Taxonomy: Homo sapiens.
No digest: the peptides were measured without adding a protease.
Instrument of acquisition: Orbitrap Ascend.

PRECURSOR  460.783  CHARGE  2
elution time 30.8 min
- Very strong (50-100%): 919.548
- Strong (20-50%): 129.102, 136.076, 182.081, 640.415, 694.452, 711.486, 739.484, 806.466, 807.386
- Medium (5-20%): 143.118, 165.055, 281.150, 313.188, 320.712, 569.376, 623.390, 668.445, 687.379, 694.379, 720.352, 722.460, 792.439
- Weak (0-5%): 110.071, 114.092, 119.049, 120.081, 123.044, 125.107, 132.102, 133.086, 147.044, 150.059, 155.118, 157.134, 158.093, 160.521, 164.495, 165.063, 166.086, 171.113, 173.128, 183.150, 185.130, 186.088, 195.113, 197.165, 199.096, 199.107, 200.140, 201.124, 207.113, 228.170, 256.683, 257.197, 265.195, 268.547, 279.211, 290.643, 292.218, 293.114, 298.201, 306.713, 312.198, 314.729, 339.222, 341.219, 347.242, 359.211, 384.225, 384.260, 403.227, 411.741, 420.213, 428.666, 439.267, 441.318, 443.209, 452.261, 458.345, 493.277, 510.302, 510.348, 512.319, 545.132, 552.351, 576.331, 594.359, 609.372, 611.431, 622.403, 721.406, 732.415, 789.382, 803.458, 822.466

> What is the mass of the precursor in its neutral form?
Take the m/z, subtract 1.00728, multiply what remains by 2, and you get 919.551 Da.

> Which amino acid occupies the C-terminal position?
Tyrosine, Y.

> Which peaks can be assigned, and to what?
182.081 -> y1+; 281.150 -> y2+; 257.197 -> b2+; 441.318 -> b4+; 569.376 -> b5+; 640.415 -> b6+; 320.712 -> b6++; 739.484 -> b7+; 552.351 -> b5-NH3+; 622.403 -> b6-H2O+; 623.390 -> b6-NH3+; 312.198 -> b6-NH3++; 722.460 -> b7-NH3+; 711.486 -> a7+; 313.188 -> internal-ALQ; 384.225 -> internal-ALQA; 136.076 -> Y immonium

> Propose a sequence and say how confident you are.
KKALQAVY [98%]

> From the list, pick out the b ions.
b2, b4, b5, b6 and b7.

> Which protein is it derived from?
Complement factor B (CFB, P00751), residues 356 to 363.